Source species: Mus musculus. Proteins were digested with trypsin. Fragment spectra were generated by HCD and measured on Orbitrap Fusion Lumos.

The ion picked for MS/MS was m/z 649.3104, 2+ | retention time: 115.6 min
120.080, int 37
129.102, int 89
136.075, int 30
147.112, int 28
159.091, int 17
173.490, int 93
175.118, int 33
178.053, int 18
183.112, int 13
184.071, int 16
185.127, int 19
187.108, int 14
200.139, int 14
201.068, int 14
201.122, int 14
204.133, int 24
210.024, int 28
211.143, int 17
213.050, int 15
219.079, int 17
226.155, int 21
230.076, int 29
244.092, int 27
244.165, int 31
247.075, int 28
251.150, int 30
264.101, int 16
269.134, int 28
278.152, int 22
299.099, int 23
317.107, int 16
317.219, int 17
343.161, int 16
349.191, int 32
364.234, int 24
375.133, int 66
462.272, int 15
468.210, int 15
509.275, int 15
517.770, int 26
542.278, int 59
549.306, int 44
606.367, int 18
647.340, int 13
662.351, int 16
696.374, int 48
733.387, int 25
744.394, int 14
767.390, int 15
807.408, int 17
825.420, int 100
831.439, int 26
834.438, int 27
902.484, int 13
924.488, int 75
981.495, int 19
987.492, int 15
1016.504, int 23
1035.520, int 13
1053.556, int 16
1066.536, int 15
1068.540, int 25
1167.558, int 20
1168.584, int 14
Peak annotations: 147.112 is y1; 204.133 is y2; 317.219 is y3; 662.351 is y6; 733.387 is y7; 834.438 is y8; 981.495 is y9; 1068.540 is y10; 230.076 is b2; 317.107 is b3; 129.102 is y1-H2O; 187.108 is y2-NH3; 213.050 is b2-NH3; 299.099 is b3-H2O; 120.080 is imm. F
Putative peptide: NDSFTACIELGK [99%]
Modifications: none
Monoisotopic mass: 1296.6020 Da
Mass error: +3.3 ppm
Bond coverage: 8 of 11
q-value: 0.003
Taxon: Mus musculus